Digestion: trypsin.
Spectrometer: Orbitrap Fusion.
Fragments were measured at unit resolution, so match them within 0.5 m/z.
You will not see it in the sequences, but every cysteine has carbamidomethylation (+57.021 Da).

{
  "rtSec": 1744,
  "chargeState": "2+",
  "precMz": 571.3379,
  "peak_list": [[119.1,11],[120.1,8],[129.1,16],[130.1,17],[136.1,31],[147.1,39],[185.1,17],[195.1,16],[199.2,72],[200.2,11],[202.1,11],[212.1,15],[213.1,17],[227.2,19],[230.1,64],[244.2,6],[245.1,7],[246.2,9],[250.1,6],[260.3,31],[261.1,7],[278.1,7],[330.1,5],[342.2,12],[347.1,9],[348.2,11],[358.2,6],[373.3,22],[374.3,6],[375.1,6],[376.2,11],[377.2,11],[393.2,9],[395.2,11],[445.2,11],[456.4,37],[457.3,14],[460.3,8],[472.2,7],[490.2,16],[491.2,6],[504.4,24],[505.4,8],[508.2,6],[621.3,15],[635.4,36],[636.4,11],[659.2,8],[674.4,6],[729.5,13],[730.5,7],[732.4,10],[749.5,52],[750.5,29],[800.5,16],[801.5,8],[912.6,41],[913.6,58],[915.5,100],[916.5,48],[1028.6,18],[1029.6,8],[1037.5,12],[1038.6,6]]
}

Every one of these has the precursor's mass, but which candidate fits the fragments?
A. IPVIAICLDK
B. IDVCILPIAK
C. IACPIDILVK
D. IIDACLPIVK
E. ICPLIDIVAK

D, namely IIDACLPIVK.

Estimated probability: 0.99
Marked peaks: 147.1 -> y1+, 246.2 -> y2+, 456.4 -> y4+, 729.5 -> y6+, 800.5 -> y7+, 915.5 -> y8+, 1028.6 -> y9+, 227.2 -> b2+, 342.2 -> b3+, 129.1 -> y1-H2O+, 130.1 -> y1-NH3+, 395.2 -> b4-H2O+, 199.2 -> a2+, 457.3 -> y4+ isotope, 730.5 -> y6+ isotope, 801.5 -> y7+ isotope, 916.5 -> y8+ isotope, 1029.6 -> y9+ isotope